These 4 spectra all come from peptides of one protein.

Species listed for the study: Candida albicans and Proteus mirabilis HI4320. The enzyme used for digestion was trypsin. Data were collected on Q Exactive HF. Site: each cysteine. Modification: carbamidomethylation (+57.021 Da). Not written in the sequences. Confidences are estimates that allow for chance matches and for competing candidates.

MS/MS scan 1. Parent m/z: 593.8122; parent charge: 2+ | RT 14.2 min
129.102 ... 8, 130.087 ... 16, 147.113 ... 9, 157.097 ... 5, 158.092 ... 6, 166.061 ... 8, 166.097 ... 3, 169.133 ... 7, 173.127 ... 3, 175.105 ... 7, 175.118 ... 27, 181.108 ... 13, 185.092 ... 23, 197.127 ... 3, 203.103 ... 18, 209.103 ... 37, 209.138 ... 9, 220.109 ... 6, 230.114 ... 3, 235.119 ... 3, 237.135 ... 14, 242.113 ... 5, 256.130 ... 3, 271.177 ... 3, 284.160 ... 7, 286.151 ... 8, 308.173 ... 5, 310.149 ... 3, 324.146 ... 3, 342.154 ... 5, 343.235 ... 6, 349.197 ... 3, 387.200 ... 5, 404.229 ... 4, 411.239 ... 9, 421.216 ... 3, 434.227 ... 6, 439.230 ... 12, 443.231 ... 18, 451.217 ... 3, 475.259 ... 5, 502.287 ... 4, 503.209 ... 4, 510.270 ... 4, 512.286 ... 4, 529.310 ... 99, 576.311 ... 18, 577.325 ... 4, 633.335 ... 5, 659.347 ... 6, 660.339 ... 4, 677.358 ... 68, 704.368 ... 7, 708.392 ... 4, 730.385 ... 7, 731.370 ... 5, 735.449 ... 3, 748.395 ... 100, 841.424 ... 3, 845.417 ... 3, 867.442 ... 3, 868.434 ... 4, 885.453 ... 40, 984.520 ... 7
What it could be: {"TTVHATTATQR": "99%"}
Ions assigned:
129.102 ... 8 (?), 130.087 ... 16 (?), 147.113 ... 9 (?), 157.097 ... 5 (?), 158.092 ... 6 (y1-NH3), 166.061 ... 8 (?), 166.097 ... 3 (?), 169.133 ... 7 (?), 173.127 ... 3 (?), 175.105 ... 7 (a2), 175.118 ... 27 (y1), 181.108 ... 13 (HA-CO internal), 185.092 ... 23 (b2-H2O), 197.127 ... 3 (?), 203.103 ... 18 (b2), 209.103 ... 37 (HA internal), 209.138 ... 9 (VH-CO internal), 220.109 ... 6 (?), 230.114 ... 3 (TQ internal), 235.119 ... 3 (?), 237.135 ... 14 (VH internal), 242.113 ... 5 (?), 256.130 ... 3 (?), 271.177 ... 3 (?), 284.160 ... 7 (b3-H2O), 286.151 ... 8 (y2-NH3), 308.173 ... 5 (VHA internal), 310.149 ... 3 (HAT internal), 324.146 ... 3 (?), 342.154 ... 5 (?), 343.235 ... 6 (?), 349.197 ... 3 (?), 387.200 ... 5 (y3-NH3), 404.229 ... 4 (y3), 411.239 ... 9 (?), 421.216 ... 3 (b4-H2O), 434.227 ... 6 (y8-H2O++), 439.230 ... 12 (b4), 443.231 ... 18 (y8++), 451.217 ... 3 (?), 475.259 ... 5 (y4), 502.287 ... 4 (?), 503.209 ... 4 (?), 510.270 ... 4 (b5), 512.286 ... 4 (?), 529.310 ... 99 (?), 576.311 ... 18 (y5), 577.325 ... 4 (?), 633.335 ... 5 (?), 659.347 ... 6 (y6-H2O), 660.339 ... 4 (?), 677.358 ... 68 (y6), 704.368 ... 7 (?), 708.392 ... 4 (?), 730.385 ... 7 (y7-H2O), 731.370 ... 5 (y7-NH3), 735.449 ... 3 (?), 748.395 ... 100 (y7), 841.424 ... 3 (?), 845.417 ... 3 (?), 867.442 ... 3 (y8-H2O), 868.434 ... 4 (y8-NH3), 885.453 ... 40 (y8), 984.520 ... 7 (y9)

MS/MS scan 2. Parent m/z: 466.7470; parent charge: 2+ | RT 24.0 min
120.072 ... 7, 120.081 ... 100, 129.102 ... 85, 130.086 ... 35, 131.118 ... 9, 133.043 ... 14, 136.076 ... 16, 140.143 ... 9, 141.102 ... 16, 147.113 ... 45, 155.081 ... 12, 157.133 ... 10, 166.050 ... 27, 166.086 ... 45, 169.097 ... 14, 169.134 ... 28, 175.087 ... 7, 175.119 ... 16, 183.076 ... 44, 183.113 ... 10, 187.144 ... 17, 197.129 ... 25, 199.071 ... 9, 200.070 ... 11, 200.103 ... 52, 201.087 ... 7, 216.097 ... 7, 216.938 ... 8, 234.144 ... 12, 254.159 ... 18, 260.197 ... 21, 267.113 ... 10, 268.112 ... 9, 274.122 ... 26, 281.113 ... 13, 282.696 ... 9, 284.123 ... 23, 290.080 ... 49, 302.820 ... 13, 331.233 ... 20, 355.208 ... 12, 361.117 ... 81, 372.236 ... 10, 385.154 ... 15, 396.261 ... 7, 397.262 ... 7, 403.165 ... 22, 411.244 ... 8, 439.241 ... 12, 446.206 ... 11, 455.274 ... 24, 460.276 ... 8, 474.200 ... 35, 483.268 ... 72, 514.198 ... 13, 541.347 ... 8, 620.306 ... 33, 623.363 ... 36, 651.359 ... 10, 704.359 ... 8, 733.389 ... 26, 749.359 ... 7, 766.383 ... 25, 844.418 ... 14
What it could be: {"AQICEAIK": "99%"}
Ions assigned:
120.072 ... 7 (?), 120.081 ... 100 (?), 129.102 ... 85 (y1-H2O), 130.086 ... 35 (y1-NH3), 131.118 ... 9 (?), 133.043 ... 14 (C(cam) immonium), 136.076 ... 16 (?), 140.143 ... 9 (?), 141.102 ... 16 (?), 147.113 ... 45 (y1), 155.081 ... 12 (?), 157.133 ... 10 (?), 166.050 ... 27 (?), 166.086 ... 45 (?), 169.097 ... 14 (?), 169.134 ... 28 (?), 175.087 ... 7 (?), 175.119 ... 16 (?), 183.076 ... 44 (b2-NH3), 183.113 ... 10 (?), 187.144 ... 17 (?), 197.129 ... 25 (?), 199.071 ... 9 (?), 200.070 ... 11 (?), 200.103 ... 52 (b2), 201.087 ... 7 (?), 216.097 ... 7 (?), 216.938 ... 8 (?), 234.144 ... 12 (?), 254.159 ... 18 (?), 260.197 ... 21 (y2), 267.113 ... 10 (?), 268.112 ... 9 (?), 274.122 ... 26 (?), 281.113 ... 13 (?), 282.696 ... 9 (?), 284.123 ... 23 (?), 290.080 ... 49 (?), 302.820 ... 13 (?), 331.233 ... 20 (y3), 355.208 ... 12 (?), 361.117 ... 81 (CEA internal), 372.236 ... 10 (?), 385.154 ... 15 (ICE-H2O internal), 396.261 ... 7 (?), 397.262 ... 7 (?), 403.165 ... 22 (ICE internal), 411.244 ... 8 (?), 439.241 ... 12 (?), 446.206 ... 11 (?), 455.274 ... 24 (?), 460.276 ... 8 (y4), 474.200 ... 35 (ICEA internal), 483.268 ... 72 (?), 514.198 ... 13 (?), 541.347 ... 8 (?), 620.306 ... 33 (y5), 623.363 ... 36 (?), 651.359 ... 10 (?), 704.359 ... 8 (?), 733.389 ... 26 (y6), 749.359 ... 7 (?), 766.383 ... 25 (?), 844.418 ... 14 (y7-NH3)

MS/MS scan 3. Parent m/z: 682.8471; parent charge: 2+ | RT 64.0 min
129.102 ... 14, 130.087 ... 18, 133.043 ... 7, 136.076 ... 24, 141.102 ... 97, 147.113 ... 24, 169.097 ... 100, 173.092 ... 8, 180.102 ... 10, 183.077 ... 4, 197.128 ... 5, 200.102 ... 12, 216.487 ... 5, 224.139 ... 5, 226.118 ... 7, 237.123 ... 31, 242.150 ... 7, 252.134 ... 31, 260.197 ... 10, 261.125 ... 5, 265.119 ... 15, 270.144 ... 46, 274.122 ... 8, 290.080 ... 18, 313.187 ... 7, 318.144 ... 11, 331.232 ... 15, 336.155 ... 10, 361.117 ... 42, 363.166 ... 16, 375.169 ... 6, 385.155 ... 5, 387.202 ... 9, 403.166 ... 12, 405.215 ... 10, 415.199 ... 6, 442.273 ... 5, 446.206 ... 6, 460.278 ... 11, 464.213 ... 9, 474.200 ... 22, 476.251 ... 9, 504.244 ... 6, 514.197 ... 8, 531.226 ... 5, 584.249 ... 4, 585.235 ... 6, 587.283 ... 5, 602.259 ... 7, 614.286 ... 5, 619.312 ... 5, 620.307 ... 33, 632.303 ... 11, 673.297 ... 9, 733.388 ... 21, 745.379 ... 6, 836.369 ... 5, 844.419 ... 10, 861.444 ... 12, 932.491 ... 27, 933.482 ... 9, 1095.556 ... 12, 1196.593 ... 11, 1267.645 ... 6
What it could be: {"PATYAQICEAIK": "99%"}
Ions assigned:
129.102 ... 14 (y1-H2O), 130.087 ... 18 (y1-NH3), 133.043 ... 7 (C(cam) immonium), 136.076 ... 24 (Y immonium), 141.102 ... 97 (a2), 147.113 ... 24 (y1), 169.097 ... 100 (b2), 173.092 ... 8 (AT internal), 180.102 ... 10 (?), 183.077 ... 4 (?), 197.128 ... 5 (?), 200.102 ... 12 (AQ internal), 216.487 ... 5 (?), 224.139 ... 5 (?), 226.118 ... 7 (?), 237.123 ... 31 (TY-CO internal), 242.150 ... 7 (a3), 252.134 ... 31 (b3-H2O), 260.197 ... 10 (y2), 261.125 ... 5 (?), 265.119 ... 15 (TY internal), 270.144 ... 46 (b3), 274.122 ... 8 (IC internal), 290.080 ... 18 (CE internal), 313.187 ... 7 (AQI internal), 318.144 ... 11 (ATY-H2O internal), 331.232 ... 15 (y3), 336.155 ... 10 (ATY internal), 361.117 ... 42 (CEA internal), 363.166 ... 16 (YAQ internal), 375.169 ... 6 (?), 385.155 ... 5 (ICE-H2O internal), 387.202 ... 9 (?), 403.166 ... 12 (ICE internal), 405.215 ... 10 (?), 415.199 ... 6 (b4-H2O), 442.273 ... 5 (y4-H2O), 446.206 ... 6 (?), 460.278 ... 11 (y4), 464.213 ... 9 (TYAQ internal), 474.200 ... 22 (ICEA internal), 476.251 ... 9 (a5), 504.244 ... 6 (b5), 514.197 ... 8 (?), 531.226 ... 5 (QICE internal), 584.249 ... 4 (?), 585.235 ... 6 (?), 587.283 ... 5 (?), 602.259 ... 7 (?), 614.286 ... 5 (b6-H2O), 619.312 ... 5 (?), 620.307 ... 33 (y5), 632.303 ... 11 (b6), 673.297 ... 9 (?), 733.388 ... 21 (y6), 745.379 ... 6 (b7), 836.369 ... 5 (?), 844.419 ... 10 (y7-NH3), 861.444 ... 12 (y7), 932.491 ... 27 (y8), 933.482 ... 9 (?), 1095.556 ... 12 (y9), 1196.593 ... 11 (y10), 1267.645 ... 6 (y11)

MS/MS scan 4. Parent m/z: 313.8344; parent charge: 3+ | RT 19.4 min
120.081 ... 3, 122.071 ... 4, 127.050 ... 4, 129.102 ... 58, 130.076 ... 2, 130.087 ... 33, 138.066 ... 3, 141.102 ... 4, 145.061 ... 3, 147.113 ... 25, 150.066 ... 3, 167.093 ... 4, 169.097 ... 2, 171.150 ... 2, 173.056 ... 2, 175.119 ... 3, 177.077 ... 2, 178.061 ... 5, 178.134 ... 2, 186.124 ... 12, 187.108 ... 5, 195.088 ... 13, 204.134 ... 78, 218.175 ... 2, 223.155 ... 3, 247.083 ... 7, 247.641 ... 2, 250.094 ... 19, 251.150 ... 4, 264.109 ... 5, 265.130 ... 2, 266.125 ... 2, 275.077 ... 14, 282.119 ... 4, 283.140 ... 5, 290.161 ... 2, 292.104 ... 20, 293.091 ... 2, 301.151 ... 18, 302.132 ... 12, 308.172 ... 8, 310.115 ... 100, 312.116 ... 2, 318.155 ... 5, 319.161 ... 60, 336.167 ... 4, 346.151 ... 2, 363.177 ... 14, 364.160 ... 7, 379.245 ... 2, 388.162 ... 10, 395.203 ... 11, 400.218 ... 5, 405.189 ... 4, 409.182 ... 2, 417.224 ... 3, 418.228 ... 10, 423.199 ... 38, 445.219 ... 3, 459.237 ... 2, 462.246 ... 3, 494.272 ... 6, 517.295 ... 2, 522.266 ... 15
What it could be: {"DGHLVVN[Deamidated]GK": "99%"}
Ions assigned:
120.081 ... 3 (?), 122.071 ... 4 (?), 127.050 ... 4 (?), 129.102 ... 58 (y1-H2O), 130.076 ... 2 (?), 130.087 ... 33 (y1-NH3), 138.066 ... 3 (?), 141.102 ... 4 (?), 145.061 ... 3 (a2), 147.113 ... 25 (y1), 150.066 ... 3 (?), 167.093 ... 4 (GH-CO internal), 169.097 ... 2 (?), 171.150 ... 2 (?), 173.056 ... 2 (b2), 175.119 ... 3 (?), 177.077 ... 2 (?), 178.061 ... 5 (?), 178.134 ... 2 (?), 186.124 ... 12 (y2-H2O), 187.108 ... 5 (y2-NH3), 195.088 ... 13 (GH internal), 204.134 ... 78 (y2), 218.175 ... 2 (?), 223.155 ... 3 (HL-CO internal), 247.083 ... 7 (?), 247.641 ... 2 (?), 250.094 ... 19 (?), 251.150 ... 4 (HL internal), 264.109 ... 5 (?), 265.130 ... 2 (?), 266.125 ... 2 (?), 275.077 ... 14 (?), 282.119 ... 4 (a3), 283.140 ... 5 (?), 290.161 ... 2 (?), 292.104 ... 20 (b3-H2O), 293.091 ... 2 (?), 301.151 ... 18 (y3-H2O), 302.132 ... 12 (y3-NH3), 308.172 ... 8 (GHL internal), 310.115 ... 100 (b3), 312.116 ... 2 (?), 318.155 ... 5 (?), 319.161 ... 60 (y3), 336.167 ... 4 (?), 346.151 ... 2 (?), 363.177 ... 14 (?), 364.160 ... 7 (?), 379.245 ... 2 (?), 388.162 ... 10 (?), 395.203 ... 11 (a4), 400.218 ... 5 (y4-H2O), 405.189 ... 4 (b4-H2O), 409.182 ... 2 (?), 417.224 ... 3 (?), 418.228 ... 10 (y4), 423.199 ... 38 (b4), 445.219 ... 3 (?), 459.237 ... 2 (?), 462.246 ... 3 (?), 494.272 ... 6 (a5), 517.295 ... 2 (y5), 522.266 ... 15 (b5)

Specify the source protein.
Glyceraldehyde-3-phosphate dehydrogenase (gapA, B4EXT7, Proteus mirabilis).

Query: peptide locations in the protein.
DGHLVVNGK (62-70), TTVHATTATQR (174-184), PATYAQICEAIK (250-261), AQICEAIK (254-261).

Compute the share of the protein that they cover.
Residue count: 32 covered of 331 total (10%).